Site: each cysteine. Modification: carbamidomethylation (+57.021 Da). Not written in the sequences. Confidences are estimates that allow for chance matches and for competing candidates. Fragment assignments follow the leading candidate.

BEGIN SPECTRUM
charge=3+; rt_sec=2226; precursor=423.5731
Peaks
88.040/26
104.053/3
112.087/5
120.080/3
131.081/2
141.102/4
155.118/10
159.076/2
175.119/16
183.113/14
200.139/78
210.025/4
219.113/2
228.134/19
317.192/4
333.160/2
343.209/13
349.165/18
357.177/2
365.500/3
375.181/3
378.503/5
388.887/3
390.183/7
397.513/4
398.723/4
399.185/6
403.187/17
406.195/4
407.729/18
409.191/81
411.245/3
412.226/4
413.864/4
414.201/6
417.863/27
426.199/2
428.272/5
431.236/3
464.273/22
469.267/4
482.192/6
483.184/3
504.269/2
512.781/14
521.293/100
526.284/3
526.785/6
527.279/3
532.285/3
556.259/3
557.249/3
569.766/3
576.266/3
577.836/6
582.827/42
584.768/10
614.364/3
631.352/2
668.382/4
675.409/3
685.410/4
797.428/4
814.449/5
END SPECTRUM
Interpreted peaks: 175.12 y1, 428.27 y3, 685.41 y6, 343.21 y6++, 814.45 y7, 407.73 y7++, 464.27 y8++, 521.29 y9++, 577.84 y10++, 228.13 b2, 411.25 y3-NH3, 668.38 y6-NH3, 797.43 y7-NH3, 398.72 y7-H2O++, 512.78 y9-NH3++, 200.14 a2, 131.08 int. AS-CO, 159.08 int. AS, 357.18 int. NIE, 112.09 R-NH3 immonium
Sequence: NINIEASVPRR
Estimated confidence: firm
Not ruled out: none in contention
PTMs: none
Formula: C53H93N19O17
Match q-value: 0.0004
Source protein: Phycobilisome rod-core linker polypeptide CpcG (cpcG, P73093)
Location: 239-249
Species: Synechocystis sp.

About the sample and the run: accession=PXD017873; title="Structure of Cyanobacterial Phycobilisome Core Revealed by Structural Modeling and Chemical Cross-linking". Source species: Synechocystis sp. PCC 6803 substr. GT-S. The proteins had been digested by trypsin. The mass spectrometer used for acquisition was Q Exactive HF.